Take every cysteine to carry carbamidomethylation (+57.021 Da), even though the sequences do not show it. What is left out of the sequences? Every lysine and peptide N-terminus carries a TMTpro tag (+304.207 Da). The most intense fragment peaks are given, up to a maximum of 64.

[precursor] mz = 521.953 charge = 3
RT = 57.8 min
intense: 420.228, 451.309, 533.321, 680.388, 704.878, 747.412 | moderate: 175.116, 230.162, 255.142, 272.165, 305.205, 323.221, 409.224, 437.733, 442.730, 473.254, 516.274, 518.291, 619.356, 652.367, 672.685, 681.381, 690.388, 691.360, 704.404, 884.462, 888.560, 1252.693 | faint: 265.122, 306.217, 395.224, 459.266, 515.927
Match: DLFHGATFVPR - confident, 99%
Modified residues: only the fixed ones; Molecular formula: C67[13C]7H111N17[15N]2O18; Theoretical neutral mass: 1562.8530 Da; Matched intensity: 56%; Bonds covered: 7 of 10; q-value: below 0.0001; Precursor neutral mass: 1562.837 Da; Residues the ladder does not order: D1-L2, T7-V9
Ions assigned: 175.116 -> y1 +R, 272.165 -> y2 +P, 619.356 -> y5 +TFV, 690.388 -> y6 +A, 747.412 -> y7 +G, 884.462 -> y8 +H, 442.730 -> y8 2+, 516.274 -> y9 2+ +F, 533.321 -> b2 +DL, 680.388 -> b3 +F, 409.224 -> b4 2+ +H, 437.733 -> b5 2+ +G, 473.254 -> b6 2+ +A, 255.142 -> y2-NH3

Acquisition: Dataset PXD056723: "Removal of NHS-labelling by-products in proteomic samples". The study's record names Homo sapiens and Bos taurus. Sample conditions: strain: Expi293; material: cell line tryptic peptides; treatment: Tris quench. The peptides come from proteins digested with trypsin. The mass spectrometer used was Orbitrap Ascend, with HCD as the fragmentation method.